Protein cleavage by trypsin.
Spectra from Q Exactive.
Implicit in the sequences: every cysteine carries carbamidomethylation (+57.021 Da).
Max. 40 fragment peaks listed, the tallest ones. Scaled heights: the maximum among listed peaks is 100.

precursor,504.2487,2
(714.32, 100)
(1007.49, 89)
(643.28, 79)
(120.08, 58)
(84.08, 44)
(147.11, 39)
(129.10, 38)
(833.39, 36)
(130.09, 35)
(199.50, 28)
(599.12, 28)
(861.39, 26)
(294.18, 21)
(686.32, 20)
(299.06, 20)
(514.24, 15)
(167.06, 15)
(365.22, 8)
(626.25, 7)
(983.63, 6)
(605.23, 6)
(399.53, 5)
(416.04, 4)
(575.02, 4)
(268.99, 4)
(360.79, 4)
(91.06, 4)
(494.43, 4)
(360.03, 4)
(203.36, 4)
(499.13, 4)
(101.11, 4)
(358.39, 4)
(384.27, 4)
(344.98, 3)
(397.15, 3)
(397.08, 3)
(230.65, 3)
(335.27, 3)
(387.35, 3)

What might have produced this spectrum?
* NRNEEAFK - 98%

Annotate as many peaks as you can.
- Imm-K-NH3, 84.08
- Imm-K, 101.11
- Imm-F, 120.08
- y1-H2O, 129.10
- y1-NH3, 130.09
- y1, 147.11
- y2, 294.18
- y3, 365.22
- b4, 514.24
- b5-NH3, 626.25
- b5, 643.28
- a6, 686.32
- b6, 714.32
- a7, 833.39
- b7, 861.39
- p, 1007.49

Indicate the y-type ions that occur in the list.
y1, y2 and y3.

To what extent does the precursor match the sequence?
Theoretical m/z 504.2489; mass error -0.4 ppm.